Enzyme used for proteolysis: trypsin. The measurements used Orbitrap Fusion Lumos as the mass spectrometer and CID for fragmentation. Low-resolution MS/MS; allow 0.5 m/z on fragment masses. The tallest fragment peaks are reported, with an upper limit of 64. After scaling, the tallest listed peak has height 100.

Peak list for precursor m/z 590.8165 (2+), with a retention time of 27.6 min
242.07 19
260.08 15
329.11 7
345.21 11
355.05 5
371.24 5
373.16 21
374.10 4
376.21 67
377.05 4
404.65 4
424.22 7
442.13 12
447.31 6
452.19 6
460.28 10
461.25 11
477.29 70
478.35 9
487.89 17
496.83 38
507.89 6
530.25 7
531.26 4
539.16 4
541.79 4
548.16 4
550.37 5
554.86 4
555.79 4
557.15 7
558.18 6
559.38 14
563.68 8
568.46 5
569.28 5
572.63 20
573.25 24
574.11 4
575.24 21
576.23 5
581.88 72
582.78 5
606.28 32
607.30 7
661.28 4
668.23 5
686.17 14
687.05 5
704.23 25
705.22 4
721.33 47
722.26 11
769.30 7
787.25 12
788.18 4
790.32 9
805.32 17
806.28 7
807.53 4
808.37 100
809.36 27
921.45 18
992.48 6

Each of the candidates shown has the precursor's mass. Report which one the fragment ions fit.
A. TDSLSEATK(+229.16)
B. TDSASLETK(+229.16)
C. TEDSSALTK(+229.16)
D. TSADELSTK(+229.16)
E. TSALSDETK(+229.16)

E, which is TSALSDETK(+229.16). b and y ion matches: 5 for A, 7 for B, 5 for C, 10 for D and 16 for E.

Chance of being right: 99%
Explained peaks: 808.37 y5 | 581.88 precursor-18^2 | 477.29 y2 | 376.21 y1 | 721.33 y4 | 496.83 y7^2 | 606.28 y3 | 809.36 y5 13C | 704.23 b7 | 575.24 b6 | 373.16 b4 | 242.07 b3-18 | 921.45 y6 | 805.32 b8 | 487.89 y7-18^2 | 260.08 b3 | 686.17 b7-18 | 787.25 b8-18 | 442.13 b5-18 | 345.21 a4 | 461.25 y6^2 | 722.26 y4 13C | 460.28 b5 or y2-17 | 790.32 y5-18 | 478.35 y2 13C | 557.15 b6-18 | 806.28 b8 13C | 607.30 y3 13C | 992.48 y7 | 576.23 b6 13C | 687.05 b7-18 13C | 355.05 b4-18 | 705.22 b7 13C | 377.05 y1 13C | 404.65 y5^2 | 374.10 b4 13C | 788.18 b8-18 13C